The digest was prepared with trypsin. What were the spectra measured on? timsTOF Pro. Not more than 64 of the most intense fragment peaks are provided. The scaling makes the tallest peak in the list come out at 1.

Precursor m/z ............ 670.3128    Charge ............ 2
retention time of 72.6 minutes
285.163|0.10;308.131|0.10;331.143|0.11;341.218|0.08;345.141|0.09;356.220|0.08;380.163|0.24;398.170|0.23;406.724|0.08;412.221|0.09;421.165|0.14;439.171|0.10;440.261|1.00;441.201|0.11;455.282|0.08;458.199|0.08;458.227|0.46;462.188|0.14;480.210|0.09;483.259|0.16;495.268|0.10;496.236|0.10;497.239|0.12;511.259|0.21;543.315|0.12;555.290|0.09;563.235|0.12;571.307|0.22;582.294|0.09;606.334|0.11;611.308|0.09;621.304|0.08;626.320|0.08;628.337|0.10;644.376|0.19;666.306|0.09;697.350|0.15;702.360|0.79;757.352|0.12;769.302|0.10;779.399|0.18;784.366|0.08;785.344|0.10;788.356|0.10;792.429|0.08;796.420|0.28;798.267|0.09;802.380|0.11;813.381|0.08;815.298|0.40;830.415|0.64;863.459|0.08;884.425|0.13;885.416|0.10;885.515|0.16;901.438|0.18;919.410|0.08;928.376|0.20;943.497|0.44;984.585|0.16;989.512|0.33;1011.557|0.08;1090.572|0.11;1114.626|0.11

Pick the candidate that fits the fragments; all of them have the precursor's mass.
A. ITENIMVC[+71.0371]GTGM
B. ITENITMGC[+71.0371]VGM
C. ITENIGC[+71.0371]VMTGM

C; ITENIGC[+71.0371]VMTGM. Number of matched b and y ions: 5 for A, 3 for B and 8 for C.

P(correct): 0.99
Peak labels: 308.131 [y3 +TGM] | 439.171 [y4 +M] | 769.302 [y7 +GC[+71.0371]V] | 458.227 [b4] | 571.307 [b5 +I] | 628.337 [b6 +G] | 802.380 [b7 +C[+71.0371]] | 901.438 [b8 +V] | 421.165 [y4-H2O] | 441.201 [b4-NH3] | 611.308 [b6-NH3] | 784.366 [b7-H2O] | 785.344 [b7-NH3] | 884.425 [b8-NH3] | 543.315 [a5]